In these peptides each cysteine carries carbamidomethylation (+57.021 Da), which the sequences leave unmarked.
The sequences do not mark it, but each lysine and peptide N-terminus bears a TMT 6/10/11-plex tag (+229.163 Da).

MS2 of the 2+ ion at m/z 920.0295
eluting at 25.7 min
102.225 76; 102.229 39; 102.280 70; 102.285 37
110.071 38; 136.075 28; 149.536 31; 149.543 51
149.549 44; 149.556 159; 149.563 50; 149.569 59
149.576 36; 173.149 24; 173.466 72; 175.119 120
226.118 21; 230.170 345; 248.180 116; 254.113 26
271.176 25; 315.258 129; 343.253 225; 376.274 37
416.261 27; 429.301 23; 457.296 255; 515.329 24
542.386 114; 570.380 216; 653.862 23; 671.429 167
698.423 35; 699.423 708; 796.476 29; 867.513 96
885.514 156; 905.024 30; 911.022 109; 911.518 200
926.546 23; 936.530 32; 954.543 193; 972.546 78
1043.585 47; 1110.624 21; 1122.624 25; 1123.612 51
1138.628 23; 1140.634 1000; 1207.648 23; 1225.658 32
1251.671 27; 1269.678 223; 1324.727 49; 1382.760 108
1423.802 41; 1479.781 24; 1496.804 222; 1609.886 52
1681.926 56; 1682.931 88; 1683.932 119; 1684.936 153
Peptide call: LNLEPASPSSVVQLR - 99%
Mods: only the fixed ones
Chemical formula: C78[13C]4H140N21[15N]O25
Theoretical neutral mass: 1838.0465 Da
Explained intensity: 77%
Cleavages seen: 12 of 14
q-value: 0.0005
Taxon: Chaetomium thermophilum
Order not shown by the fragments: P8-S9, Q13-L14
Marked peaks: 175.119 = y1, 230.170 = whole tag, 271.176 = y2-NH3, 315.258 = a1, 343.253 = b1, 416.261 = y3, 429.301 = a2, 457.296 = b2, 515.329 = y4, 542.386 = a3, 570.380 = b3, 671.429 = a4, 699.423 = b4, 796.476 = b5, 867.513 = b6, 885.514 = y8, 911.022 = parent-H2O^2, 911.518 = parent-NH3^2, 926.546 = a7, 936.530 = b7-H2O, 954.543 = b7, 972.546 = y9, 1043.585 = y10, 1122.624 = y11-H2O, 1123.612 = y11-NH3, 1138.628 = b9, 1140.634 = y11, 1207.648 = b10-H2O, 1225.658 = b10, 1251.671 = y12-H2O, 1269.678 = y12, 1324.727 = b11, 1382.760 = y13, 1423.802 = b12, 1479.781 = y14-NH3, 1496.804 = y14

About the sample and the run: Organism(s): Thermochaetoides thermophila. The digest was prepared with trypsin. Data were collected with HCD fragmentation on Q Exactive Plus.